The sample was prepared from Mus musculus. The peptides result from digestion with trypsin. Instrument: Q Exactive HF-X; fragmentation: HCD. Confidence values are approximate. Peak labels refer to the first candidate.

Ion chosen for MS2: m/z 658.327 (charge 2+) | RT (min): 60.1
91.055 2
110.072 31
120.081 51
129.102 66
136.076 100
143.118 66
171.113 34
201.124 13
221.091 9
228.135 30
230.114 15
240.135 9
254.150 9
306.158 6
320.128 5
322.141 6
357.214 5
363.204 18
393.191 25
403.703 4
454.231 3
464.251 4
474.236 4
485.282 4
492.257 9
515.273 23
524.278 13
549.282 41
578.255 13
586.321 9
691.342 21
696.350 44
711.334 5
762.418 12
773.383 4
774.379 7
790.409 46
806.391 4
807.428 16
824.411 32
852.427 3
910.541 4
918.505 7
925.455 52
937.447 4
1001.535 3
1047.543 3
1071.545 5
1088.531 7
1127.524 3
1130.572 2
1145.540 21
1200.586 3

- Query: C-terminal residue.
  Arginine, i.e. R.

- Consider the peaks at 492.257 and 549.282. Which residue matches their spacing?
  The interval measures 57.025 and matches glycine (G), residue mass 57.021.

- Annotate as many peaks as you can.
  306.158 -> y2 +MR; 393.191 -> y3 +S; 492.257 -> y4 +V; 549.282 -> y5 +G; 696.350 -> y6 +F; 824.411 -> y7 +Q; 925.455 -> y8 +T; 1088.531 -> y9 +Y; 1145.540 -> y10 +G; 171.113 -> b2 +GL; 228.135 -> b3 +G; 403.703 -> y7-H2O^2+; 454.231 -> y8-H2O^2+; 1127.524 -> y10-H2O; 474.236 -> b5-H2O; 806.391 -> b8-H2O; 143.118 -> a2; 221.091 -> internal-GY; 230.114 -> internal-TQ; 322.141 -> internal-GYT; 120.081 -> immonium F; 136.076 -> immonium Y

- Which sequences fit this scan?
  #1 GLGYTQFGVSMR (confident)

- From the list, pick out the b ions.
  b2 and b3.